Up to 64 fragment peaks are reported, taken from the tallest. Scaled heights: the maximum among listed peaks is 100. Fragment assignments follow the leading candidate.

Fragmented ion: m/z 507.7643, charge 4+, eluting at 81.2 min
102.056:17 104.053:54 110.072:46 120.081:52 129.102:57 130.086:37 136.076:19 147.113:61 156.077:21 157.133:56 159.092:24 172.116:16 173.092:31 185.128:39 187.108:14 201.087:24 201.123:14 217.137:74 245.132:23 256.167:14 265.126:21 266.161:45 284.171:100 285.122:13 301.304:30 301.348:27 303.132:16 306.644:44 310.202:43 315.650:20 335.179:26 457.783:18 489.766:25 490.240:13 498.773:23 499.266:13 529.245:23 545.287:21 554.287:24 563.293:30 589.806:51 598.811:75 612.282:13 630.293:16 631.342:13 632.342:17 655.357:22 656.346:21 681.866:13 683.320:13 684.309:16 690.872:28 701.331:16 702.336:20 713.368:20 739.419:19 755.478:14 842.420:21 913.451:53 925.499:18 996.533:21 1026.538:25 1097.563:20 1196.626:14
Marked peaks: imm. E (102.056), imm. M (104.053), imm. H (110.072), y1-H2O (129.102), y1-NH3 (130.086), y1 (147.113), int(AI-CO) (157.133), imm. W (159.092), int(TA) (173.092), int(AI) (185.128), int(AE) (201.087), int(LS) (201.123), a2 (217.137), b2 (245.132), int(AIA) (256.167), y2-H2O (266.161), y2 (284.171), int(SNT-H2O) (285.122), int(SNT) (303.132), y8-H2O²⁺ (489.766), y8²⁺ (498.773), b5-H2O (529.245), y9-H2O²⁺ (554.287), y9²⁺ (563.293), y10-H2O²⁺ (589.806), y10²⁺ (598.811), b6-H2O (630.293), y11²⁺ (655.357), y12-H2O²⁺ (681.866), y12²⁺ (690.872), b7-H2O (701.331), y6 (739.419), y7 (925.499), y8 (996.533), y10 (1196.626)
Sequence: MLSNTTAIAEAWARLDHK (prob. 99%)
Modifications: none
Molecular formula: C88H142N26O27S
Precursor error: +1.1 ppm
Matched intensity: 64%
Measured neutral mass: 2027.028 Da
Peptide ends: one end was not made by the enzyme
Order not fixed by the main ion series: M1-L2, S3-T6, A13-D16

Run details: The specimen is from Mus musculus. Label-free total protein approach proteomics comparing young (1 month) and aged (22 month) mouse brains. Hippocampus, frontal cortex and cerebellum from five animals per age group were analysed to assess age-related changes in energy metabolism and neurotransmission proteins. Conditions of this sample: strain: C57BL/10J; extract: SDS lysate, MED FASP LysC and trypsin digest. The proteins underwent trypsin digestion. The mass spectrometer used was Q Exactive HF, with HCD as the fragmentation method.